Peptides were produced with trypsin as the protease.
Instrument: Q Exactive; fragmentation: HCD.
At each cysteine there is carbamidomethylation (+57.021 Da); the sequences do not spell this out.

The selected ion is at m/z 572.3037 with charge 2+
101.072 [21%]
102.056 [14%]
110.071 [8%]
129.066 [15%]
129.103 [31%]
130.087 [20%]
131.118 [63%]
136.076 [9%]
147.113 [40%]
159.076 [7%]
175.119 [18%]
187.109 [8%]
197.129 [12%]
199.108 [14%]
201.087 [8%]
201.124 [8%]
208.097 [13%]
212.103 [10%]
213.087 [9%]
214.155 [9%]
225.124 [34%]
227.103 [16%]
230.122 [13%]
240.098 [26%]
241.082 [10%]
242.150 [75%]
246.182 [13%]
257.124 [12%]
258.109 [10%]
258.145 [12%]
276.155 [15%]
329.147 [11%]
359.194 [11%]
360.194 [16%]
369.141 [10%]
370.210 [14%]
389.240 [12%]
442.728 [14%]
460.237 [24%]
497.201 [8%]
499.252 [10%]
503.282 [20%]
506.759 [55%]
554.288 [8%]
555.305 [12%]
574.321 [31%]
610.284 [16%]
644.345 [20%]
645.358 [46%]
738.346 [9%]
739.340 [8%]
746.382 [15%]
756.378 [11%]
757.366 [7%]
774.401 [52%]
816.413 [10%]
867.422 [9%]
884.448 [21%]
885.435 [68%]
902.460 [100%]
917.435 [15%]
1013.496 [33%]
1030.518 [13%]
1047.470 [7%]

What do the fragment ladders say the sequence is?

In neutral form, the 2+ precursor at m/z 572.3037 has a mass of 1142.593 Da.

y ions in order from the C-terminus, measured from water plus a proton (19.018):
y1 147.113: +128.095 = K
y2 276.155: +129.042 = E
y3 389.240: +113.085 = L/I
y4 503.282: +114.042 = N
y5 574.321: +71.039 = A
y6 645.358: +71.037 = A
y7 774.401: +129.043 = E
y8 902.460: +128.059 = Q
y9 1030.518: +128.058 = Q
Delta (MH+ - last y): 113.08 = L/I

b series from the N-terminal end, starting value H+ (1.007):
b2 242.150: +241.143 = perhaps L/I + Q (order unknown)
b3 370.210: +128.060 = Q
b4 499.252: +129.042 = E

IQQEAANLEK matches; calculated mass 1142.593 Da. These steps cannot tell L from I.

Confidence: 99%
Ions assigned:
immonium Q 101.072
immonium E 102.056
y_1-H2O 129.103
y_1-NH3 130.087
y_1 147.113
internal EA 201.087
a_2 214.155
b_2-NH3 225.124
internal QE-H2O 240.098
b_2 242.150
internal QQ 257.124
internal QE 258.109
y_2-H2O 258.145
y_2 276.155
internal QEA 329.147
b_3 370.210
y_3 389.240
y_8-H2O++ 442.728
b_4 499.252
y_4 503.282
y_9-H2O++ 506.759
y_5 574.321
y_6 645.358
b_7-NH3 738.346
y_7 774.401
y_8-H2O 884.448
y_8-NH3 885.435
y_8 902.460
y_9-NH3 1013.496
y_9 1030.518